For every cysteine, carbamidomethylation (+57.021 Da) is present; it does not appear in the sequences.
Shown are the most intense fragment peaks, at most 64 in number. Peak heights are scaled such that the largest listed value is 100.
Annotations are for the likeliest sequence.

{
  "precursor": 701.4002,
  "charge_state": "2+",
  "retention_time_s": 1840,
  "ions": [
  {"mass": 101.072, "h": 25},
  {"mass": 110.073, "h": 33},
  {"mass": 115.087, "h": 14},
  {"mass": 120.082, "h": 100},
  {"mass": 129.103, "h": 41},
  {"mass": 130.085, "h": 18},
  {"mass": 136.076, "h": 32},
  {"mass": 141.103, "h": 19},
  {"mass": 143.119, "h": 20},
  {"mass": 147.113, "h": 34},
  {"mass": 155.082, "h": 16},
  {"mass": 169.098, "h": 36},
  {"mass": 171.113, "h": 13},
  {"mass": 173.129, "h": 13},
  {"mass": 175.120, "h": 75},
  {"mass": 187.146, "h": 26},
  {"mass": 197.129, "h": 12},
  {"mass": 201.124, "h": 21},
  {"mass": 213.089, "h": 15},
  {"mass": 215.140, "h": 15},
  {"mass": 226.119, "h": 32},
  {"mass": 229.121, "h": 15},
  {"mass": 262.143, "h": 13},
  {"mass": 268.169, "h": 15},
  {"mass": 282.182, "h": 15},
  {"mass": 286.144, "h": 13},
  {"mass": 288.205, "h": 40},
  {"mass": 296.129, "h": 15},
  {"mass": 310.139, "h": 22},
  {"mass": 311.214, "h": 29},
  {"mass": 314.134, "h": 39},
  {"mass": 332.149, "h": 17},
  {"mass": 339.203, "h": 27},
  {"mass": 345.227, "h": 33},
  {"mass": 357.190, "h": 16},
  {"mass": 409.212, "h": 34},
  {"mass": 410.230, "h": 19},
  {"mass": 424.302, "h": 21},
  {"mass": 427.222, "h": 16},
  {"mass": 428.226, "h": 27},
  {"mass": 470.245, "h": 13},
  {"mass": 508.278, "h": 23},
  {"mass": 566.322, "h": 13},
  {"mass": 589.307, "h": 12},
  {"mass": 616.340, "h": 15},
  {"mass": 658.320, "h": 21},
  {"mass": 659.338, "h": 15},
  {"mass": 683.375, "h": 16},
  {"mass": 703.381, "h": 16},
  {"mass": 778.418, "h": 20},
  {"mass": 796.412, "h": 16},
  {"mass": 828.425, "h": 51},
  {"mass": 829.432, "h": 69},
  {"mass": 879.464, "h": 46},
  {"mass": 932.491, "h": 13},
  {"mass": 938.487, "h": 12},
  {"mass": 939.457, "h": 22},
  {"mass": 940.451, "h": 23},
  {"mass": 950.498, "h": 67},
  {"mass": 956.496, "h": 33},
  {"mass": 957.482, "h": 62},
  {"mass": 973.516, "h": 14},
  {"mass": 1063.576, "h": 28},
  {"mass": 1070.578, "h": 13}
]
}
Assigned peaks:
ion	m/z
y1	147.113
y2	310.139
y3	409.212
y4	508.278
y7	778.418
y8	879.464
y9	950.498
y10	1063.576
y12++	616.340
b2	171.113
b3	268.169
b4	339.203
y1-H2O	129.103
y1-NH3	130.085
y9-H2O	932.491
a2	143.119
int GPA	226.119
int PAL	282.182
Ranked matches:
- LGPALATGNVVVM[Dioxidation]K	90%
Mods: dioxidation on M13
Elemental formula: C61H108N16O19S
Calculated mass: 1400.7697 Da
Matched intensity: 29%
Bond coverage: 10 of 13
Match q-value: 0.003
From protein: Aldehyde dehydrogenase, mitochondrial (ALDH2, P05091)
Position in protein: 196-209
Precursor neutral mass: 1400.786 Da
Order taken from the database: L1-G2, G8-V10

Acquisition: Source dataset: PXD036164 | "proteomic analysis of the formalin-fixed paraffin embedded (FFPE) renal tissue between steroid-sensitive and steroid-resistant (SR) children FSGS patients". The sample was sourced from Homo sapiens. Sample details: material: kidney biopsy, formalin-fixed paraffin-embedded; clinical group: focal segmental glomerulosclerosis (children). Protein digestion was performed with trypsin. Spectra were recorded on Q Exactive HF using HCD fragmentation.